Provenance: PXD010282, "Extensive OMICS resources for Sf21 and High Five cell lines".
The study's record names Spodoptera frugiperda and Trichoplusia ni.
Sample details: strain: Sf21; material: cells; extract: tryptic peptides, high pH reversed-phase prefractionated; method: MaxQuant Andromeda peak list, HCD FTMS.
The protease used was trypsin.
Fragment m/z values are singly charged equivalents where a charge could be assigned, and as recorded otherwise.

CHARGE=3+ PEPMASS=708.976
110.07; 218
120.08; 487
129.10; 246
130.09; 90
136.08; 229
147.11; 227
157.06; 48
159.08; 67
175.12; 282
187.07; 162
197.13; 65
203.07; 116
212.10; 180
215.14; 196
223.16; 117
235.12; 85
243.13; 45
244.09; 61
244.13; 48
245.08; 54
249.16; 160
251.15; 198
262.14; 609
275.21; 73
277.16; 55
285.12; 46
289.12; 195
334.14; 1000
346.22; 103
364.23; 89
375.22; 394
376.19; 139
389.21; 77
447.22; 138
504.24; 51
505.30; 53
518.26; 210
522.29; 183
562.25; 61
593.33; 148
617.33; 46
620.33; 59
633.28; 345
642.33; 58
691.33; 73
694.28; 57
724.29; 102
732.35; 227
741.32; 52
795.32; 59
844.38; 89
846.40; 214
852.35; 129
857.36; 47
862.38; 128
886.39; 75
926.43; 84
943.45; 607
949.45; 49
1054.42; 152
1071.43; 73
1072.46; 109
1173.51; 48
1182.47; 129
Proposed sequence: SN[+0.9840]GAPHETGSDQPNVDEVDR (prob. 98%)
PTMs: deamidation on N2 | Chemical formula: C84H129N27O38 | Taxon: Spodoptera frugiperda | Measured neutral mass: 2123.906 Da | Order not fixed by the main ion series: S1-N2, G3-E7, S10-D11, V18-D19
Ions assigned:
110.07; 218 (Imm-H)
120.08; 487 (unknown)
129.10; 246 (unknown)
130.09; 90 (unknown)
136.08; 229 (unknown)
147.11; 227 (unknown)
157.06; 48 (unknown)
159.08; 67 (unknown)
175.12; 282 (y(1))
187.07; 162 (unknown)
197.13; 65 (unknown)
203.07; 116 (b(2))
212.10; 180 (unknown)
215.14; 196 (unknown)
223.16; 117 (unknown)
235.12; 85 (unknown)
243.13; 45 (unknown)
244.09; 61 (int N[+0.9840]GA)
244.13; 48 (unknown)
245.08; 54 (unknown)
249.16; 160 (unknown)
251.15; 198 (unknown)
262.14; 609 (unknown)
275.21; 73 (unknown)
277.16; 55 (unknown)
285.12; 46 (unknown)
289.12; 195 (unknown)
334.14; 1000 (unknown)
346.22; 103 (unknown)
364.23; 89 (unknown)
375.22; 394 (unknown)
376.19; 139 (unknown)
389.21; 77 (y(3))
447.22; 138 (unknown)
504.24; 51 (unknown)
505.30; 53 (unknown)
518.26; 210 (y(4))
522.29; 183 (unknown)
562.25; 61 (unknown)
593.33; 148 (unknown)
617.33; 46 (unknown)
620.33; 59 (unknown)
633.28; 345 (y(5))
642.33; 58 (unknown)
691.33; 73 (unknown)
694.28; 57 (b(7))
724.29; 102 (unknown)
732.35; 227 (y(6))
741.32; 52 (unknown)
795.32; 59 (b(8))
844.38; 89 (unknown)
846.40; 214 (y(7))
852.35; 129 (b(9))
857.36; 47 (unknown)
862.38; 128 (unknown)
886.39; 75 (unknown)
926.43; 84 (y(8)-NH3)
943.45; 607 (y(8))
949.45; 49 (unknown)
1054.42; 152 (b(11))
1071.43; 73 (unknown)
1072.46; 109 (unknown)
1173.51; 48 (unknown)
1182.47; 129 (b(12))